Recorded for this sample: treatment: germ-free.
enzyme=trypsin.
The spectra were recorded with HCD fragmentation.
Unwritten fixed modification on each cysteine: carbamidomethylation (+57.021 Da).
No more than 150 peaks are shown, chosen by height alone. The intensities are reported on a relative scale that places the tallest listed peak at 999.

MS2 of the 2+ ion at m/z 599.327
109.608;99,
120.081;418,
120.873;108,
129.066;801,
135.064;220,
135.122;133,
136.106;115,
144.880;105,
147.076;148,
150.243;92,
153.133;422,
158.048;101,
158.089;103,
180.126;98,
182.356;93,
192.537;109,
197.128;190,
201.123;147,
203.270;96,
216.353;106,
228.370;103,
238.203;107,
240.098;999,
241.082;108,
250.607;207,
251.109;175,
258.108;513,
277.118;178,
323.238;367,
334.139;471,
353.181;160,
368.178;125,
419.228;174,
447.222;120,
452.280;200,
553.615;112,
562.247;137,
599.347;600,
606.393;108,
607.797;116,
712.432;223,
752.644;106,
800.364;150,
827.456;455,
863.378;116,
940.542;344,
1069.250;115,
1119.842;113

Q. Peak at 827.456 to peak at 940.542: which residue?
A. The difference is 113.086, which corresponds to leucine or isoleucine (L/I), residue mass 113.084.

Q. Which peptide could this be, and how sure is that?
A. EQIDIFEGIK[Label:13C(6)] [almost certain]

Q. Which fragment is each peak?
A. 153.133 y1, 323.238 y3, 452.280 y4, 712.432 y6, 827.456 y7, 940.542 y8, 258.108 b2, 135.122 y1-H2O, 136.106 y1-NH3, 240.098 b2-H2O, 241.082 b2-NH3, 353.181 b3-H2O, 277.118 internal FE, 334.139 internal FEG, 447.222 internal IFEG, 120.081 immonium F

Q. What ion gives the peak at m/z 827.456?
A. For m/z 827.456, the assignment is y7: the last 7 residues (DIFEGIK), charge 1+.

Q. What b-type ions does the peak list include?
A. b2.

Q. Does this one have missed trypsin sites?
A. The peptide contains none.

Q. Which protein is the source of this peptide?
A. Succinate--CoA ligase [GDP-forming] subunit beta, mitochondrial (Suclg2, Q9Z2I8), residues 192 to 201.